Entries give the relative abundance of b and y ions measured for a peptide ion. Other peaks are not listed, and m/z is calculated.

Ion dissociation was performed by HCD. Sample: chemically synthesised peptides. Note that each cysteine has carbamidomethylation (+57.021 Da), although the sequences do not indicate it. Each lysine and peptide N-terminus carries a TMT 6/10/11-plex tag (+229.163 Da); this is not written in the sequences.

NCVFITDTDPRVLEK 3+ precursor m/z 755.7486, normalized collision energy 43
-----
(344.213;0.18) [b1]
(376.276;0.21) [y1]
(437.290;0.03) [y5^2]
(485.816;1.00) [y6^2]
(504.244;0.36) [b2]
(505.318;0.11) [y2]
(603.312;0.24) [b3]
(618.402;0.16) [y3]
(717.471;0.16) [y4]
(750.381;0.23) [b4]
(863.465;0.05) [b5]
(964.512;0.02) [b6]
(970.625;0.06) [y6]
(1079.539;0.03) [b7]
(1295.614;0.02) [b9]
-----

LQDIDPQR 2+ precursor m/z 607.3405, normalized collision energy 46
-----
(175.119;0.55) [y1]
(303.178;0.04) [y2]
(343.254;0.17) [b1]
(400.230;1.00) [y3]
(471.313;0.10) [b2]
(586.340;0.45) [b3]
(628.341;0.02) [y5]
(699.424;0.04) [b4]
(814.451;0.15) [b5]
-----

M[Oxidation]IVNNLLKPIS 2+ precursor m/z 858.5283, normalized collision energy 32
-----
(316.187;0.06) [y3]
(377.206;0.13) [b1]
(490.290;0.09) [b2]
(589.358;0.08) [b3]
(673.445;0.26) [y4]
(700.939;1.00) [b8^2]
(703.401;0.04) [b4]
(749.465;0.05) [b9^2]
(786.529;0.15) [y5]
(806.007;0.28) [b10^2]
(899.613;0.06) [y6]
(930.528;0.09) [b6]
(1013.656;0.06) [y7]
(1043.612;0.09) [b7]
(1127.699;0.14) [y8]
(1226.767;0.11) [y9]
(1339.851;0.09) [y10]
(1400.870;0.04) [b8]
(1497.923;0.07) [b9]
-----

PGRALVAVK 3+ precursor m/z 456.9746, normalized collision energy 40
-----
(270.676;0.20) [b3^2]
(306.195;0.07) [b4^2]
(362.737;0.15) [b5^2]
(376.276;1.00) [y1]
(384.244;0.09) [b2]
(412.271;0.08) [b6^2]
(447.790;0.16) [b7^2]
(475.344;0.28) [y2]
(546.381;0.58) [y3]
(645.450;0.25) [y4]
(724.467;0.06) [b5]
(823.535;0.06) [b6]
(829.571;0.06) [y6]
(894.572;0.12) [b7]
(993.641;0.04) [b8]
-----

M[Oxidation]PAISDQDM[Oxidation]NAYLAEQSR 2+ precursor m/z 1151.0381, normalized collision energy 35
-----
(175.119;0.22) [y1]
(262.151;0.11) [y2]
(377.206;1.00) [b1]
(390.210;0.40) [y3]
(474.258;0.03) [b2]
(519.252;0.30) [y4]
(545.295;0.19) [b3]
(590.289;0.30) [y5]
(658.380;0.19) [b4]
(703.373;0.23) [y6]
(745.412;0.06) [b5]
(860.439;0.14) [b6]
(866.437;0.25) [y7]
(937.474;0.18) [y8]
(962.939;0.08) [y17^2]
(1051.517;0.63) [y9]
(1103.524;0.12) [b8]
(1198.552;0.19) [y10]
(1250.559;0.07) [b9]
(1313.579;0.03) [y11]
(1441.638;0.18) [y12]
(1556.665;0.06) [y13]
(1643.697;0.16) [y14]
(1756.781;0.04) [y15]
(1924.870;0.16) [y17]
-----